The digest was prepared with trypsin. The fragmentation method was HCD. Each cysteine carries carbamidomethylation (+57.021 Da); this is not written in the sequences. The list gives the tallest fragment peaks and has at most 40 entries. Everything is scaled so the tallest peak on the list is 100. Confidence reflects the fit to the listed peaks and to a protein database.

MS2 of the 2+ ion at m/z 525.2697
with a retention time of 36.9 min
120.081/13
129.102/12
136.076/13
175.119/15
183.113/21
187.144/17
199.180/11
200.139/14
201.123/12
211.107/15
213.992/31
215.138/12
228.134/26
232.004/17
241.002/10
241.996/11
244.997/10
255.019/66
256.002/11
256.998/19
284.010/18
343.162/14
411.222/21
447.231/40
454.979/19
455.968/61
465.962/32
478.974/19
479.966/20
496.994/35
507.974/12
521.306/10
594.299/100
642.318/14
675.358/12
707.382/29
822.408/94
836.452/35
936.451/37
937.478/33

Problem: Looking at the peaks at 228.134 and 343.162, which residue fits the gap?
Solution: A residue mass of 115.027, that of asparagine (N) with deamidation, matches the observed gap of 115.028.

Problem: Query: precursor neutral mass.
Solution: The value is 1048.525 Da, the product of (m/z − 1.00728) and 2.

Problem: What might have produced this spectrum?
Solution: INN(+0.98)LFGNTR - high

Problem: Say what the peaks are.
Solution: 120.081: imm F | 175.119: y1 | 200.139: a2 | 211.107: b2-NH3 | 228.134: b2 | 343.162: b3 | 447.231: y4 | 594.299: y5 | 642.318: b6-H2O | 707.382: y6 | 822.408: y7 | 936.451: y8

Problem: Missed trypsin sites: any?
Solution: None present.

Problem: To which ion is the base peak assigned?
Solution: You are looking at y5 at m/z 594.299, which corresponds to the last 5 residues (FGNTR), charge 1+.